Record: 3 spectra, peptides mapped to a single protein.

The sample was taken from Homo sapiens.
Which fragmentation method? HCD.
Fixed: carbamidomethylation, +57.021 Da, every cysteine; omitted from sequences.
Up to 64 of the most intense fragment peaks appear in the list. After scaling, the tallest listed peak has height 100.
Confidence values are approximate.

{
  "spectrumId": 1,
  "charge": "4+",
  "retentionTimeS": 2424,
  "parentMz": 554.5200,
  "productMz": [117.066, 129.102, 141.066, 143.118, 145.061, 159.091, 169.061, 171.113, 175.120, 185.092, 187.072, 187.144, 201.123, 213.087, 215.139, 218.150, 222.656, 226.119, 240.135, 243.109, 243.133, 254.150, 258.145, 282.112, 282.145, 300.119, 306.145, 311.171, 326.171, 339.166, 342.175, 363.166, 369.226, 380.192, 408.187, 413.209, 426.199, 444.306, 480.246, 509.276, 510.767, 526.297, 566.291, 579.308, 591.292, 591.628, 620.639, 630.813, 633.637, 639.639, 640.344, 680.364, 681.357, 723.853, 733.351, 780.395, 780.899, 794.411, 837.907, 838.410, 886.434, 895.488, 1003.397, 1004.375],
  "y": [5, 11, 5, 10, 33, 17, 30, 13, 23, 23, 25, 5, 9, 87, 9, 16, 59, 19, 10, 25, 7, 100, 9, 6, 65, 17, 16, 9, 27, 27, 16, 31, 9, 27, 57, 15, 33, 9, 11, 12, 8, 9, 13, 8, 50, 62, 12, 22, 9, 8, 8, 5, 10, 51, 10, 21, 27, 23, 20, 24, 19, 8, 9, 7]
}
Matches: {"EGIGSPDIWEDEKAEDLRR": 0.99}
Fragment ions: 282.145 [b3-H2O]; 591.628 [y14+++ iso1]; 222.656 [y3++]; 723.853 [y11++]; 591.292 [y14+++]; 426.199 [b5-H2O]; 169.061 [b2-H2O]; 326.171 [PDI internal]; 780.899 [y12++ iso1]; 339.166 [b4-H2O]; 187.072 [b2]; 838.410 [y13++ iso1]; 175.120 [y1]; 630.813 [y10++]; 780.395 [y12++]; 837.907 [y13++]; 886.434 [y14++]; 159.091 [immonium W]; 300.119 [SPD internal]; 566.291 [y9++]; 240.135 [IGS-H2O internal]; 444.306 [y3]; 258.145 [IGS internal]

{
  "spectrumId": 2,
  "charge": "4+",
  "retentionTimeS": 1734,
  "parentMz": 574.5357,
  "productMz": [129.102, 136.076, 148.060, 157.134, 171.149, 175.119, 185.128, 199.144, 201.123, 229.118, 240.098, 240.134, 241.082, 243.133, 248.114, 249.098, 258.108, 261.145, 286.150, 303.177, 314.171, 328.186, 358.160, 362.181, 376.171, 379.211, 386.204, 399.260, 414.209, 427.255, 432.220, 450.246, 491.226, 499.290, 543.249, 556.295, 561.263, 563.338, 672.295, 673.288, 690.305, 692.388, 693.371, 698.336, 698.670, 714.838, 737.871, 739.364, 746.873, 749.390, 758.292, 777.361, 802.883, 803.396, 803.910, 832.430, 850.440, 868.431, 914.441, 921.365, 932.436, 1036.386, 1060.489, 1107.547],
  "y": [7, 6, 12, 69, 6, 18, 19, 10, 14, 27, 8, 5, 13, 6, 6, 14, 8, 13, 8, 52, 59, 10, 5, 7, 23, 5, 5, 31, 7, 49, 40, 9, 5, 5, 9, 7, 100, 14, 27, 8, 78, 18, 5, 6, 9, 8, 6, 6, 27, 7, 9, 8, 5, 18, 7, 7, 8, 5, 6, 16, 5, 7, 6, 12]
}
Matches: {"AIQHIEGTQEKQELEEEQR": 0.99}
Fragment ions: 561.263 [y4]; 690.305 [y5]; 157.134 [a2]; 303.177 [y2]; 432.220 [y3]; 746.873 [b13++]; 672.295 [y5-H2O]; 185.128 [b2]; 803.396 [y6]; 175.119 [y1]; 1107.547 [b10]; 450.246 [b4]; 543.249 [y4-H2O]; 286.150 [y2-NH3]; 850.440 [b8]; 258.108 [QE internal]; 240.098 [QE-H2O internal]; 714.838 [y11-NH3++]; 749.390 [b7]; 832.430 [b8-H2O]; 414.209 [y3-H2O]; 914.441 [y15-H2O++]; 1060.489 [y8]; 737.871 [b13-H2O++]; 243.133 [IE internal]; 379.211 [IQH internal]; 499.290 [KQEL internal]; 932.436 [y7]; 386.204 [QEK internal]

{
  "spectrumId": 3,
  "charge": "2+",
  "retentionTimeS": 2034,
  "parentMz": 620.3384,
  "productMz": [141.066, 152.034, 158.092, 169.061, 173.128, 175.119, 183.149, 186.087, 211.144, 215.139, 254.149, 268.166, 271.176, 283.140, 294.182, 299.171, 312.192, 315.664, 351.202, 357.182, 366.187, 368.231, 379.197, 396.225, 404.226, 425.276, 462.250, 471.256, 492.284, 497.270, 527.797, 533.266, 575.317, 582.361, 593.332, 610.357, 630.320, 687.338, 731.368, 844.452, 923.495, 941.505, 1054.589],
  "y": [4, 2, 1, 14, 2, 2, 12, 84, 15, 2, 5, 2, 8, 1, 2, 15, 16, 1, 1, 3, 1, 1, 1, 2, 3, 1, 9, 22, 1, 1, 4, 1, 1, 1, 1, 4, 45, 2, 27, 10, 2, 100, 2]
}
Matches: {"ANIPLTPETQR": 0.99}
Fragment ions: 941.505 [y8]; 186.087 [b2]; 630.320 [y5]; 731.368 [y6]; 471.256 [y8++]; 312.192 [PLT internal]; 211.144 [IP internal]; 299.171 [b3]; 169.061 [b2-NH3]; 183.149 [IP-CO internal]; 844.452 [y7]; 462.250 [y8-H2O++]; 271.176 [a3]; 610.357 [b6]; 527.797 [y9++]; 404.226 [y3]; 357.182 [y6-H2O++]; 175.119 [y1]; 294.182 [PLT-H2O internal]; 215.139 [LT internal]; 923.495 [y8-H2O]; 396.225 [b4]; 1054.589 [y9]; 593.332 [b6-NH3]; 379.197 [b4-NH3]; 158.092 [a2]; 366.187 [y6++]; 533.266 [y4]; 368.231 [a4]; 315.664 [y5++]; 582.361 [a6]; 492.284 [b5-NH3]; 425.276 [IPLT internal]

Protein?
Transcription factor AP-4 (TFAP4, Q01664).

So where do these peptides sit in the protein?
ANIPLTPETQR (32-42), EGIGSPDIWEDEKAEDLRR (135-153), AIQHIEGTQEKQELEEEQR (275-293).

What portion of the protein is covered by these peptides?
49 of its 338 residues (14%).